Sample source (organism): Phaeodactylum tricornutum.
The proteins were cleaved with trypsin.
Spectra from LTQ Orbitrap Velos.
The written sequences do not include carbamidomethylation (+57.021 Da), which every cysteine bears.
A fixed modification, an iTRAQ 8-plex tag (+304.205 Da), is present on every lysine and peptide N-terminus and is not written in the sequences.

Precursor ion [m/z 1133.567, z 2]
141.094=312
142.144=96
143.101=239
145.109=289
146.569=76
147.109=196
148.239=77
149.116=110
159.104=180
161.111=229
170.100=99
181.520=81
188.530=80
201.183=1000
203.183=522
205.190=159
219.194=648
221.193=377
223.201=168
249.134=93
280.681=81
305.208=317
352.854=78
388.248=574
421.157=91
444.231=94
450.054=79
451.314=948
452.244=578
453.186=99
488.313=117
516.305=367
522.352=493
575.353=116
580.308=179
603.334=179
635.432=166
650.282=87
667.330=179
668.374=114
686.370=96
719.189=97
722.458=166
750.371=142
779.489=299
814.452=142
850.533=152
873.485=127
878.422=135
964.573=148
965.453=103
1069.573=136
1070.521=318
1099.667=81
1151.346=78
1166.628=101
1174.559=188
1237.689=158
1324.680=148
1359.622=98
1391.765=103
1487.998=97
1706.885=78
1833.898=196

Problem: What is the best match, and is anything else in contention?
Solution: M[Oxidation]QSM[Oxidation]QSASDNAGSLAK (confidence 99%)

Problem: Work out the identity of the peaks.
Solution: whole tag at 305.208, y(1) at 451.314, b(1) at 452.244, b(2)-CH4SO at 516.305, y(2) at 522.352, b(2) at 580.308, b(3)-CH4SO at 603.334, y(3) at 635.432, b(3) at 667.330, y(4) at 722.458, b(4)-CH4SO at 750.371, y(5) at 779.489, y(6) at 850.533, y(7) at 964.573, y(9) at 1166.628, y(10) at 1237.689, y(11) at 1324.680

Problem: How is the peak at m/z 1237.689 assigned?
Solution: The peak at m/z 1237.689 belongs to y(10), i.e. the last 10 residues (ASDNAGSLAK), charge 1+.

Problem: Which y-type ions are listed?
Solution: y1, y2, y3, y4, y5, y6, y7, y9, y10 and y11.